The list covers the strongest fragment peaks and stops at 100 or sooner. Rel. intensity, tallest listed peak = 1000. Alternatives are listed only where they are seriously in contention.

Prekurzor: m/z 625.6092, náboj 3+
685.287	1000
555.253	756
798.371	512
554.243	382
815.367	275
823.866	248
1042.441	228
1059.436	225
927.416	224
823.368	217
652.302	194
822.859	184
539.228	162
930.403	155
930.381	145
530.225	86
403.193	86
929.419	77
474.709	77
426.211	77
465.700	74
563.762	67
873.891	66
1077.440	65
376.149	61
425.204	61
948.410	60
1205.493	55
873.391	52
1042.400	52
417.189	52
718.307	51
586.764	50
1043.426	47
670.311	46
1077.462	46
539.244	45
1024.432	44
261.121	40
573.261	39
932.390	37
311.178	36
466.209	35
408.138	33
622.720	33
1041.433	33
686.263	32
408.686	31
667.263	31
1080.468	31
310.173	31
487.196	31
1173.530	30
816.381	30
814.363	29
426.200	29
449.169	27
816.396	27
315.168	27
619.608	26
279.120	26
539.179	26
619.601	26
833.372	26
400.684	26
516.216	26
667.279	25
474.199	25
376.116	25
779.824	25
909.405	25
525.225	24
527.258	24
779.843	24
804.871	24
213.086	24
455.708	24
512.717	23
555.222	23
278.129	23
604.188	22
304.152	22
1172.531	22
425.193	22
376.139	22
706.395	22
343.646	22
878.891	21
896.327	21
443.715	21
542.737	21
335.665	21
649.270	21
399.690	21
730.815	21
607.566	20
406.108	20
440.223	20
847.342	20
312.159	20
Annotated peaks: 213.086 b2-H2O, 261.121 internal-PY, 278.129 b5-H2O^2, 310.173 y2, 335.665 b6^2, 376.116 internal-MED, 376.149 internal-PYD, 399.690 y6^2, 408.138 internal-YDE, 408.686 b7-NH3^2, 417.189 b7^2, 425.204 y3, 426.211 b4-H2O, 440.223 internal-GREP, 465.700 b8-H2O^2, 474.709 b8^2, 512.717 y8-H2O^2, 530.225 b9-H2O^2, 539.179 internal-MEDY, 539.228 b9^2, 554.243 y4, 555.253 b5-H2O, 573.261 b5, 586.764 b10-H2O^2, 619.608 prec-H2O^3, 652.302 b6-H2O, 667.279 y5-H2O, 670.311 b6, 685.287 y5, 798.371 y6, 814.363 y13-NH3^2, 815.367 b7-H2O, 822.859 y13^2, 823.368 y13^2 isotope, 823.866 y13^2 2nd isotope, 833.372 b7, 873.391 y14^2, 873.891 y14^2 isotope, 909.405 y7-H2O, 927.416 y7, 930.403 b8-H2O, 948.410 b8, 1024.432 y8-H2O, 1042.441 y8, 1059.436 b9-H2O, 1077.440 b9, 1172.531 b10-H2O, 1173.530 b10-H2O isotope, 1205.493 y9
Ranking:
- ETGREPYDEIMEDYK | 0.99
Modified residues: none
Precursor error: +0.9 ppm
Matched intensity: 79%
Bond coverage: 11 of 14
Organism: Candidatus Lokiarchaeum
Neutral mass: 1873.806 Da
Residues the ladder does not order: G3-E5, Y14-K15

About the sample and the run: Taxon: Candidatus Lokiarchaeum ossiferum. Proteolysis: trypsin. Instrument | timsTOF HT.